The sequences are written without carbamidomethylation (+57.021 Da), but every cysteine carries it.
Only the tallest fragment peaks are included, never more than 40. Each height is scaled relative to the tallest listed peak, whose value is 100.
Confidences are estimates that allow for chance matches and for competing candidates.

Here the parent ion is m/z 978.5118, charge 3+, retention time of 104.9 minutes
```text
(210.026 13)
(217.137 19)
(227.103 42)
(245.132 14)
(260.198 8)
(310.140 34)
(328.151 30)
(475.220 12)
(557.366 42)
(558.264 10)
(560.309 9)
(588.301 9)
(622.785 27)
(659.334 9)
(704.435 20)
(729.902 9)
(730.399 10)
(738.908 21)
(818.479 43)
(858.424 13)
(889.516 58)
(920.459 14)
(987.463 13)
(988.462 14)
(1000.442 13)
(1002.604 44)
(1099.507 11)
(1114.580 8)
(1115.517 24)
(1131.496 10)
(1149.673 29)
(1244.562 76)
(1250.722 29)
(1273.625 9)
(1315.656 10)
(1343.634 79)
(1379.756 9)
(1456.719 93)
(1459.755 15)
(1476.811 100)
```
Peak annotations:
260.198 → y2 +IK
557.366 → y5 +PSL
704.435 → y6 +F
818.479 → y7 +N
889.516 → y8 +A
1002.604 → y9 +L
1149.673 → y10 +F
1250.722 → y11 +T
1379.756 → y12 +E
1476.811 → y13 +P
738.908 → y13++
245.132 → b2 +IM
858.424 → b7
987.463 → b8 +E
1115.517 → b9 +Q
558.264 → b9++
1244.562 → b10 +E
622.785 → b10++
1343.634 → b11 +V
1456.719 → b12 +L
729.902 → y13-H2O++
730.399 → y13-NH3++
217.137 → a2
227.103 → PE internal
310.140 → PET-H2O internal
328.151 → PET internal
475.220 → PETF internal
588.301 → PETFL internal
988.462 → b8 isotope
Ranking: {"IMLSFHEEQEVLPETFLANFPSLIK via the M+1 peak": 0.90}
Formula: C137H210N30O39S
Calculated monoisotopic mass: 2931.5092 Da
Share of listed intensity explained: 88%
From protein: Protein O-GlcNAcase (OGA, O60502)
Residues: 820-844
Neutral mass: 2932.514 Da (M+1 peak)

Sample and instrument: The sample derives from Homo sapiens. Experimental condition: material: lung tissue; clinical group: lung adenocarcinoma tumor; method: nanoLC-MS/MS, Q Exactive Plus, data-dependent, label-free. Cleaved with trypsin. Note that fragmentation was by HCD.